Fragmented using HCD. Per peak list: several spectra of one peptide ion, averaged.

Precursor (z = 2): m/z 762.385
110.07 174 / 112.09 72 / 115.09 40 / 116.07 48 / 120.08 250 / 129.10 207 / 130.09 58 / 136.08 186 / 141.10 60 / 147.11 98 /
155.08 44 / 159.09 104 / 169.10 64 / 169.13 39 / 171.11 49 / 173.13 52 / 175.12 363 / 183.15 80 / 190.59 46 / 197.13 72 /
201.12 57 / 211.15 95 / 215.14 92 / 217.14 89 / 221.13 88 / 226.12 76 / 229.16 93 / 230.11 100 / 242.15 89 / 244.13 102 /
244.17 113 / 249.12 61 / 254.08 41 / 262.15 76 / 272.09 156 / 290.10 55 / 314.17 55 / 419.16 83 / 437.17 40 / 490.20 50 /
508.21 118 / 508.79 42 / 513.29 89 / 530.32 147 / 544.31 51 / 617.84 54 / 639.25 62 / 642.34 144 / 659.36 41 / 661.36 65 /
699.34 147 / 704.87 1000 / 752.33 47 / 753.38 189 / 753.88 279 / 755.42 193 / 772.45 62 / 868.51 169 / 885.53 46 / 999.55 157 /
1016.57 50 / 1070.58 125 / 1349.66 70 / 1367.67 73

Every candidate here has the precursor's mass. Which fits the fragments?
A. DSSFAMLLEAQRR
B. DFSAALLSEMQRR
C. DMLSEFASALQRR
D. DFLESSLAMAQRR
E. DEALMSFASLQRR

The answer is A. Matches (b and y ions) = 17 for A, 3 for B, 3 for C, 5 for D and 3 for E.

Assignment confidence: secure
Peaks accounted for: y1 175.12, y4 530.32, y5 659.36, y6 772.45, y7 885.53, y8 1016.57, y8 2+ 508.79, y9 2+ 544.31, y10 2+ 617.84, y11 2+ 661.36, y12 2+ 704.87, b3 290.10, b4 437.17, b5 508.21, b6 639.25, b7 752.33, b12 1349.66, y4-NH3 513.29, y5-NH3 642.34, y6-NH3 755.42, y7-NH3 868.51, y8-NH3 999.55, y9-NH3 1070.58, b3-H2O 272.09, b4-H2O 419.16, b5-H2O 490.20, p-H2O 2+ 753.38, p-NH3 2+ 753.88, LEA internal 314.17, immonium R-NH3 112.09, immonium F 120.08